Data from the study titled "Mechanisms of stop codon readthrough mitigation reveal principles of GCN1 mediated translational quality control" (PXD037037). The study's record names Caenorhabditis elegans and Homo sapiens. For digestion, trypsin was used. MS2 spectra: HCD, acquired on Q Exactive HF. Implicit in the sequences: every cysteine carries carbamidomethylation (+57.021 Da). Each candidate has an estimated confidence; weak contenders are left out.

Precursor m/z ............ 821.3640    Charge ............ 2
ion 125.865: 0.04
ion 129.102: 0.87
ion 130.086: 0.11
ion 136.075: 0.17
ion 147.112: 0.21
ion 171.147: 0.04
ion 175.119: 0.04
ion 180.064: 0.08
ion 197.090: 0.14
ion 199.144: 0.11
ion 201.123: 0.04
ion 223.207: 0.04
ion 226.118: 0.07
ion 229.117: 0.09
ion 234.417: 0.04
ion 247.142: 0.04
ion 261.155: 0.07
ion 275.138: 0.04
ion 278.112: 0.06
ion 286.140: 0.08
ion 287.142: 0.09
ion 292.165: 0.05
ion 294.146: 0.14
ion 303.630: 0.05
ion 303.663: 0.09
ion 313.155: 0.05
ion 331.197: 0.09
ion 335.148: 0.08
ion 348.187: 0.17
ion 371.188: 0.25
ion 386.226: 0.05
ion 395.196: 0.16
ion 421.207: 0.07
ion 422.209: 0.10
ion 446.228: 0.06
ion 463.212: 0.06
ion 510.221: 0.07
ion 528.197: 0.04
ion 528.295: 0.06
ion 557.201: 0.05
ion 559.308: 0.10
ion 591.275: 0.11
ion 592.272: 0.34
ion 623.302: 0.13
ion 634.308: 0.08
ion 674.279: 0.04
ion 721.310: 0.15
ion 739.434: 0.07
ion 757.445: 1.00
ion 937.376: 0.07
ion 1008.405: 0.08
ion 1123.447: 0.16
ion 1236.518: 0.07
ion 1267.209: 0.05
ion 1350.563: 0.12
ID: KYNLDASEEEDSNK (confidence 0.99)
Elemental formula: C67H104N18O30
Theoretical neutral mass: 1640.7166 Da
Intensity explained: 33%
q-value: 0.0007
From protein: Zinc finger Ran-binding domain-containing protein 2 (ZRANB2, O95218)
Protein positions: 182-195
Residues the ladder does not order: K1-Y2, S7-E10
What each peak is:
ion 125.865: 0.04 <?>
ion 129.102: 0.87 <y1-18>
ion 130.086: 0.11 <y1-17>
ion 136.075: 0.17 <Y immonium>
ion 147.112: 0.21 <y1>
ion 171.147: 0.04 <?>
ion 175.119: 0.04 <?>
ion 180.064: 0.08 <?>
ion 197.090: 0.14 <?>
ion 199.144: 0.11 <?>
ion 201.123: 0.04 <?>
ion 223.207: 0.04 <?>
ion 226.118: 0.07 <?>
ion 229.117: 0.09 <?>
ion 234.417: 0.04 <?>
ion 247.142: 0.04 <?>
ion 261.155: 0.07 <y2>
ion 275.138: 0.04 <b2-17>
ion 278.112: 0.06 <?>
ion 286.140: 0.08 <?>
ion 287.142: 0.09 <?>
ion 292.165: 0.05 <b2>
ion 294.146: 0.14 <?>
ion 303.630: 0.05 <?>
ion 303.663: 0.09 <?>
ion 313.155: 0.05 <?>
ion 331.197: 0.09 <?>
ion 335.148: 0.08 <?>
ion 348.187: 0.17 <y3>
ion 371.188: 0.25 <?>
ion 386.226: 0.05 <?>
ion 395.196: 0.16 <?>
ion 421.207: 0.07 <?>
ion 422.209: 0.10 <?>
ion 446.228: 0.06 <?>
ion 463.212: 0.06 <y4>
ion 510.221: 0.07 <?>
ion 528.197: 0.04 <?>
ion 528.295: 0.06 <?>
ion 557.201: 0.05 <?>
ion 559.308: 0.10 <?>
ion 591.275: 0.11 <?>
ion 592.272: 0.34 <?>
ion 623.302: 0.13 <?>
ion 634.308: 0.08 <?>
ion 674.279: 0.04 <?>
ion 721.310: 0.15 <?>
ion 739.434: 0.07 <?>
ion 757.445: 1.00 <?>
ion 937.376: 0.07 <y8>
ion 1008.405: 0.08 <y9>
ion 1123.447: 0.16 <y10>
ion 1236.518: 0.07 <y11>
ion 1267.209: 0.05 <?>
ion 1350.563: 0.12 <y12>